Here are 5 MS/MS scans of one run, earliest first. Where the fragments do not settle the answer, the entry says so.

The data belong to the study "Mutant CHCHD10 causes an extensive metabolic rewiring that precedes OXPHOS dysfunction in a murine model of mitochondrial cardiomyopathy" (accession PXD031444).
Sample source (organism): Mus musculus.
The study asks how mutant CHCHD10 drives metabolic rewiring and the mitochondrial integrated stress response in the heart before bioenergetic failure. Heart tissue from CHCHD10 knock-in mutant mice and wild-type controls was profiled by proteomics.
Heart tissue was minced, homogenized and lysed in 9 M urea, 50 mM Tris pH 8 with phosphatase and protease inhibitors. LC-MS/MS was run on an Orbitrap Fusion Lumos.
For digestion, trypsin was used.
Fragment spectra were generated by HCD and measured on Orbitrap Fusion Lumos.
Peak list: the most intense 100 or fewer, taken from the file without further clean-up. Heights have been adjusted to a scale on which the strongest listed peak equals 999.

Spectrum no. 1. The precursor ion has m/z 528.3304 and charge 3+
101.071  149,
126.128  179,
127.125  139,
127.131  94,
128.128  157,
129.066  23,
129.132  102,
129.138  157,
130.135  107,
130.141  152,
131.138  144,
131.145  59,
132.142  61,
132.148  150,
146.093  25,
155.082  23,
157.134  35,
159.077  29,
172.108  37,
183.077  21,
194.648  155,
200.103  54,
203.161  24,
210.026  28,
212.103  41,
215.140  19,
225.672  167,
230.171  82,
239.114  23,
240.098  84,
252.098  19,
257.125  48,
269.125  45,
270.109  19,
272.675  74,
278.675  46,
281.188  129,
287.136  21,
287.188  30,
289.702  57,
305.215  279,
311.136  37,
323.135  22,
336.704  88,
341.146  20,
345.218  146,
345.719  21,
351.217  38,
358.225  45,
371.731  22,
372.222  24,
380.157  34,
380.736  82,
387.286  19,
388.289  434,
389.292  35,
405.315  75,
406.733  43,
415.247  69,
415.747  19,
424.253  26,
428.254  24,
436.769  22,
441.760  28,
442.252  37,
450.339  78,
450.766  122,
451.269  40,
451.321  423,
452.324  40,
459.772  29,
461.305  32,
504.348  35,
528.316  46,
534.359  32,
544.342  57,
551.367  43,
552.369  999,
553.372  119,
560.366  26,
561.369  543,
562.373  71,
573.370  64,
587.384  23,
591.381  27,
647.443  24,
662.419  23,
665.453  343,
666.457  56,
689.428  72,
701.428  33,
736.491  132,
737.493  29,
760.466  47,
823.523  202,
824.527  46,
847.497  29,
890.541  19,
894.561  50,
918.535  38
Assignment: K(tmtpro)QQASAITK(tmtpro) (low, 60%); alternatively (tmtpro)-KQQASAITK(tmtpro) (very low, 30%)
Same sequence; the site is what is uncertain.
Protein's organism: Mus musculus
Fragment assignments for the leading candidate:
- imm. Q, 101.071
- reporter, 126.128
- reporter, 127.125
- reporter, 127.131
- reporter, 128.128
- reporter, 129.132
- reporter, 129.138
- reporter, 130.135
- reporter, 130.141
- reporter, 131.138
- reporter, 131.145
- reporter, 132.142
- reporter, 132.148
- internal-AS, 159.077
- internal-QA-CO, 172.108
- internal-QA, 200.103
- internal-IT, 215.140
- internal-QQ, 257.125
- internal-QAS-H2O, 269.125
- b(2)-NH3++, 272.675
- b(2)++, 281.188
- internal-QAS, 287.136
- tag ion, 305.215
- b(3)-NH3++, 336.704
- b(3)++, 345.218
- b(3)++ 13C, 345.719
- b(4)-H2O++, 371.731
- b(4)-NH3++, 372.222
- b(4)++, 380.736
- a(1), 405.315
- b(5)-H2O++, 415.247
- b(5)-H2O++ 13C, 415.747
- b(5)++, 424.253
- b(6)-H2O++, 450.766
- b(6)-H2O++ 13C, 451.269
- y(1), 451.321
- y(1) 13C, 452.324
- b(6)++, 459.772
- y(2)-H2O, 534.359
- b(2)-NH3, 544.342
- y(2), 552.369
- y(2) 13C, 553.372
- b(2), 561.369
- b(2) 13C, 562.373
- y(3)-H2O, 647.443
- y(3), 665.453
- y(3) 13C, 666.457
- b(3), 689.428
- y(4), 736.491
- y(4) 13C, 737.493
- b(4), 760.466
- y(5), 823.523
- y(5) 13C, 824.527
- b(5), 847.497
- a(6), 890.541
- y(6), 894.561
- b(6), 918.535

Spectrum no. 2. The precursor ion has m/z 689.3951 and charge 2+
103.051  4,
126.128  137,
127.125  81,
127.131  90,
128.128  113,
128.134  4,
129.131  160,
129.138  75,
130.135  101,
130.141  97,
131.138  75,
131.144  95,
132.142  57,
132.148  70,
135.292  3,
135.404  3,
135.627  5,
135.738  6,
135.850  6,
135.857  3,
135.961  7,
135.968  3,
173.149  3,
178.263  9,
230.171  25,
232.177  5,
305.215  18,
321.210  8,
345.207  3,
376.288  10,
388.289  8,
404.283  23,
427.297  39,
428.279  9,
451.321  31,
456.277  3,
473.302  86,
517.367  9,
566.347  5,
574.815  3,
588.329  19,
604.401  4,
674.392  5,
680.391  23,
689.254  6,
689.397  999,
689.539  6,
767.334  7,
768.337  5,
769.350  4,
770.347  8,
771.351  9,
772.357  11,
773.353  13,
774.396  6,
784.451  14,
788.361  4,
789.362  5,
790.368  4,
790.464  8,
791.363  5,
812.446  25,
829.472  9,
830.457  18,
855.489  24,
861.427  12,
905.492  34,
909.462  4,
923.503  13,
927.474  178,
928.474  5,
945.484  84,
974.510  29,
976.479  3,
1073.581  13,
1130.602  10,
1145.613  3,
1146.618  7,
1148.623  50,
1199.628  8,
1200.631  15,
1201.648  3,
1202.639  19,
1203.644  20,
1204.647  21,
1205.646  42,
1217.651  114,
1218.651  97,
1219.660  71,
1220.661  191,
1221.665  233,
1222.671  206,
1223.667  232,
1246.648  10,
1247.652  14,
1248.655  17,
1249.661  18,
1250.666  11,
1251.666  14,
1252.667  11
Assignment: (tmtpro)-VLSGEDK(tmtpro) with a sodium ion in place of a proton (+21.982 Da) (unlocalised) (high, 90%)
Fragment assignments:
- reporter, 126.128
- reporter, 127.125
- reporter, 127.131
- reporter, 128.128
- reporter, 128.134
- reporter, 129.131
- reporter, 129.138
- reporter, 130.135
- reporter, 130.141
- reporter, 131.138
- reporter, 131.144
- reporter, 132.142
- reporter, 132.148
- tag ion, 305.215
- a(1), 376.288
- b(1), 404.283
- y(1), 451.321
- b(2), 517.367
- y(2), 588.329
- b(3), 604.401
- p-H2O++, 680.391
- p++, 689.397
- y(4), 774.396
- b(5), 790.464
- y(5), 861.427
- b(6)-H2O, 909.462
- b(6), 927.474
- b(6) 13C, 928.474
- y(6), 974.510

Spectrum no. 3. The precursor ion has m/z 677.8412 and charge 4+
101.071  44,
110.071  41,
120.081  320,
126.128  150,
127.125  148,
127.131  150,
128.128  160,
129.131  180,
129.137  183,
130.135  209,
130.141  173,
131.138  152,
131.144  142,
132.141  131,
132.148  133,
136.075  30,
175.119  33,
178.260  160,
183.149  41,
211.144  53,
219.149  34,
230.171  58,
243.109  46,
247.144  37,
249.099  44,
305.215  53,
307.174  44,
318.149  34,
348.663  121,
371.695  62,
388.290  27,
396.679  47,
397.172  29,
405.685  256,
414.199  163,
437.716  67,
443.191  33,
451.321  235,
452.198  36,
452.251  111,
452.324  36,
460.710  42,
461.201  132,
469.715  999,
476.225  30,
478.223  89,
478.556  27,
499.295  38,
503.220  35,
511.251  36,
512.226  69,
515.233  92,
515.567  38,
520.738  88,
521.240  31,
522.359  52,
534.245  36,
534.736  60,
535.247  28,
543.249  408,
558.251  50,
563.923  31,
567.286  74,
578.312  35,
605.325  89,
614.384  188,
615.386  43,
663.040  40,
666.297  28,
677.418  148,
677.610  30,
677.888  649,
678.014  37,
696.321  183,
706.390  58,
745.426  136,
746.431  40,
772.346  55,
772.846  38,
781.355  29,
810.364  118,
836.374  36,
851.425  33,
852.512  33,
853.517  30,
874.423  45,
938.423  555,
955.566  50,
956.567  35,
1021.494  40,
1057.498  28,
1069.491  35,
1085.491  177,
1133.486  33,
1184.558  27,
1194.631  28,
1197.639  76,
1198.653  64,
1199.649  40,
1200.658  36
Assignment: unknown

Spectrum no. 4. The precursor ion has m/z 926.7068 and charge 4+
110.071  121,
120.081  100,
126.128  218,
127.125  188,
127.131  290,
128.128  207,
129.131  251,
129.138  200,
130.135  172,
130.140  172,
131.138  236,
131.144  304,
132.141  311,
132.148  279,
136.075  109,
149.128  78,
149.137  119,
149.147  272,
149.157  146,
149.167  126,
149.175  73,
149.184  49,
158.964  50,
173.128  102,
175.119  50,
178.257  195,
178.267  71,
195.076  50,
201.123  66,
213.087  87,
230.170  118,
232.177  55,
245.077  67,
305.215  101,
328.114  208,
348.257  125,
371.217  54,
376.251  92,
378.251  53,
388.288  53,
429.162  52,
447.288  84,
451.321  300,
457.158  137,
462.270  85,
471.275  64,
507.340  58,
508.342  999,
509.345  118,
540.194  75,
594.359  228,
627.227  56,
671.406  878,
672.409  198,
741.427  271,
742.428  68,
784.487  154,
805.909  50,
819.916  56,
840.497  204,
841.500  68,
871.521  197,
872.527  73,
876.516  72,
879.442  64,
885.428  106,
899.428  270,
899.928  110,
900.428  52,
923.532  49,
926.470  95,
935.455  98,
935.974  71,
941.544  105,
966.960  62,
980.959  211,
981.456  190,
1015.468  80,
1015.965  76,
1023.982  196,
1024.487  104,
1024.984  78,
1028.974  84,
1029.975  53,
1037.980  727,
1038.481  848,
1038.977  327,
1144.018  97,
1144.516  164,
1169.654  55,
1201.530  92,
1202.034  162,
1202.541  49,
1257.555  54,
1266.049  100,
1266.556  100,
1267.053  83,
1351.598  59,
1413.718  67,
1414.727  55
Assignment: (tmtpro)-AAFFVTLDEDSHC(cam)YNPDDETSLSLYGK(tmtpro) selected as M+1 (very high, 99%)
Molecular formula: C152[13C]14H246N34[15N]4O55S
Intensity explained: 79%
Protein's organism: Mus musculus
Order not fixed by the main ion series: L7-D8, E9-D10, S11-C13, P16-D17, T20-L22
Fragment assignments:
- imm. H, 110.071
- imm. F, 120.081
- reporter, 126.128
- reporter, 127.125
- reporter, 127.131
- reporter, 128.128
- reporter, 129.131
- reporter, 129.138
- reporter, 130.135
- reporter, 130.140
- reporter, 131.138
- reporter, 131.144
- reporter, 132.141
- reporter, 132.148
- imm. Y, 136.075
- internal-VT-CO, 173.128
- internal-VT, 201.123
- internal-PD, 213.087
- internal-DE, 245.077
- tag ion, 305.215
- internal-PDD, 328.114
- a(1), 348.257
- b(1), 376.251
- b(2), 447.288
- y(1), 451.321
- internal-PDDE, 457.158
- y(2), 508.342
- y(2) 13C, 509.345
- b(3), 594.359
- y(3), 671.406
- y(3) 13C, 672.409
- b(4), 741.427
- b(4) 13C, 742.428
- y(4), 784.487
- y(12)-H2O++, 805.909
- b(5), 840.497
- b(5) 13C, 841.500
- y(5), 871.521
- y(5) 13C, 872.527
- b(13)++, 899.428
- b(13)++ 13C, 899.928
- b(13)++ 13C2, 900.428
- b(6)-H2O, 923.532
- b(6), 941.544
- b(14)++, 980.959
- b(14)++ 13C, 981.456
- b(15)-H2O++, 1028.974
- b(15)++, 1037.980
- b(15)++ 13C, 1038.481
- b(15)++ 13C2, 1038.977
- b(17)++, 1144.018
- b(17)++ 13C, 1144.516
- b(8), 1169.654
- b(18)++, 1201.530
- b(18)++ 13C, 1202.034
- b(18)++ 13C2, 1202.541
- b(19)-NH3++, 1257.555
- b(19)++, 1266.049
- b(19)++ 13C, 1266.556
- b(19)++ 13C2, 1267.053
- b(10), 1413.718
- b(10) 13C, 1414.727

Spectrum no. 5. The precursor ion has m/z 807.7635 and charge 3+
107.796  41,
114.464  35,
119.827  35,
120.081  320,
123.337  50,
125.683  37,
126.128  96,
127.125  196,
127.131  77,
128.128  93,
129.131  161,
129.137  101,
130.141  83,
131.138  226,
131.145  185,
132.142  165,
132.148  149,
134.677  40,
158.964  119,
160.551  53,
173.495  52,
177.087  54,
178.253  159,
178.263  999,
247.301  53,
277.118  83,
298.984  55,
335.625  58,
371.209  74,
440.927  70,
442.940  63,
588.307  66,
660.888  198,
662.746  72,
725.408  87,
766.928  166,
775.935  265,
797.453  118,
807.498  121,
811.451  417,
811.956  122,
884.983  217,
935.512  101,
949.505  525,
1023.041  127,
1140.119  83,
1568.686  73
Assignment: (tmtpro)-ELT(-h2o)EEK(tmtpro)ETAFEFLSSA (very low, 25%); alternatively (tmtpro)-E(-h2o)LTEEK(tmtpro)ETAFEFLSSA (very low, 20%); alternatively (tmtpro)-ELTE(-h2o)EK(tmtpro)ETAFEFLSSA (very low, 20%); alternatively (tmtpro)-ELTEE(-h2o)K(tmtpro)ETAFEFLSSA (very low, 20%)
Same sequence; the site is what is uncertain.
Protein's organism: Mus musculus
Fragment assignments for the leading candidate:
- imm. F, 120.081
- reporter, 126.128
- reporter, 127.125
- reporter, 127.131
- reporter, 128.128
- reporter, 129.131
- reporter, 129.137
- reporter, 130.141
- reporter, 131.138
- reporter, 131.145
- reporter, 132.142
- reporter, 132.148
- y(2), 177.087
- internal-FE, 277.118
- b(6)++, 660.888
- b(7)++, 725.408
- b(8)-H2O++, 766.928
- b(8)++, 775.935
- b(9)++, 811.451
- b(9)++ 13C, 811.956
- b(10)++, 884.983
- b(11)++, 949.505
- b(12)++, 1023.041